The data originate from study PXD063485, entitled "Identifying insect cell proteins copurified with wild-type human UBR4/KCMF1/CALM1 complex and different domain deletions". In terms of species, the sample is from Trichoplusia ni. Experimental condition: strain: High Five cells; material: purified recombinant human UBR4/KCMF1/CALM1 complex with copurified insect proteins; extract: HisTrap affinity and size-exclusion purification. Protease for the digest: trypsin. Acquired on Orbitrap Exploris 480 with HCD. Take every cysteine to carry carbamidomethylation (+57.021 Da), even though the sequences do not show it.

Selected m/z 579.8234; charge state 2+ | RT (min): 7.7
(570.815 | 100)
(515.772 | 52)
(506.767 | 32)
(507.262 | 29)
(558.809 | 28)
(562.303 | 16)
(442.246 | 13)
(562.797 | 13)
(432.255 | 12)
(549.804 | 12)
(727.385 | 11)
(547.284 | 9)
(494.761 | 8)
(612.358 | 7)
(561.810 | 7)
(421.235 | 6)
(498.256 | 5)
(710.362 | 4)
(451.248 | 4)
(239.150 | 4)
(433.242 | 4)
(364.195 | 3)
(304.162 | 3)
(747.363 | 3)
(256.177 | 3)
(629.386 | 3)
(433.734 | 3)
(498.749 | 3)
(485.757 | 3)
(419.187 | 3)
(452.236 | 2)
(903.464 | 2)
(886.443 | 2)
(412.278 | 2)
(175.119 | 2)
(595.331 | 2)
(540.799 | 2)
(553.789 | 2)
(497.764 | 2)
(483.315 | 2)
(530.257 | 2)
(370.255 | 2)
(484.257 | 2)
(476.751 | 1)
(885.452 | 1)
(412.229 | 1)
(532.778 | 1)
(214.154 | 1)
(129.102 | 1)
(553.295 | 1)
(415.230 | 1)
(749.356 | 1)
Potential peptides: {"VRRAEDREK": 0.99}
Theoretical neutral mass: 1157.6265 Da
Share of listed intensity explained: 53%
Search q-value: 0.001
Taxon: Trichoplusia ni
Order not fixed by the main ion series: V1-R2
Marked peaks:
- 129.102: y1-H2O
- 239.150: b2-NH3
- 256.177: b2
- 364.195: b6^2
- 412.278: b3
- 415.230: y3-NH3
- 432.255: y3
- 433.242: b7-H2O^2
- 433.734: b7-NH3^2
- 442.246: b7^2
- 452.236: y7^2
- 483.315: b4
- 497.764: b8-H2O^2
- 498.256: b8-NH3^2
- 506.767: b8^2
- 530.257: y4-NH3
- 547.284: y4
- 570.815: parent-H2O^2
- 595.331: b5-NH3
- 612.358: b5
- 710.362: b6-NH3
- 727.385: b6
- 747.363: y6
- 885.452: y7-H2O
- 886.443: y7-NH3
- 903.464: y7